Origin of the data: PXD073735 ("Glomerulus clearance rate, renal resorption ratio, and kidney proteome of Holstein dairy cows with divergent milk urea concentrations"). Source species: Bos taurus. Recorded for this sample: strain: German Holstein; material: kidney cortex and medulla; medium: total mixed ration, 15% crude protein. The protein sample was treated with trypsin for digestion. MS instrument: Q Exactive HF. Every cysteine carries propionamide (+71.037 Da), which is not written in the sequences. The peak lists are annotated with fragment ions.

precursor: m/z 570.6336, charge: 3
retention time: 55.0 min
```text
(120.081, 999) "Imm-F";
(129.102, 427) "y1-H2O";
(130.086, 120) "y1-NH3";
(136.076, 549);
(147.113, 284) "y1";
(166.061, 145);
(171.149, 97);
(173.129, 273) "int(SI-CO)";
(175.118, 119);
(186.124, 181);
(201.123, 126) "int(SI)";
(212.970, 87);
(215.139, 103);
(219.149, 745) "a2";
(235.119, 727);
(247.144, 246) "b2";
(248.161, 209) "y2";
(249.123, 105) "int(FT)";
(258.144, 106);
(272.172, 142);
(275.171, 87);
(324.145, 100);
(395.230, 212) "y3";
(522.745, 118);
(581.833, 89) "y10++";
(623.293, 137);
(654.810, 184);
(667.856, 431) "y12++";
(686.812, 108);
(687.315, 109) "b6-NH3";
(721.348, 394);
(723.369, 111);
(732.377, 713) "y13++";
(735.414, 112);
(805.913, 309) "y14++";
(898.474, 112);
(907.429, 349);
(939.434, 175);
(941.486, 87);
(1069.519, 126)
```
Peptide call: VFEGN(deam)RPTNSIVFTK
Match confidence: 0.90
Could also be: VFEGNRPTN(deam)SIVFTK [0.05]
Modified residues: deamidation on N5
Formula: C77H120N20O24
Precursor mass error: +0.3 ppm
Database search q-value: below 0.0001
Protein match: Glucose-6-phosphate isomerase (GPI, Q3ZBD7)
Residues: 467-481
Organism: Bos taurus
Order not fixed by the main ion series: G4-N5, R6-V12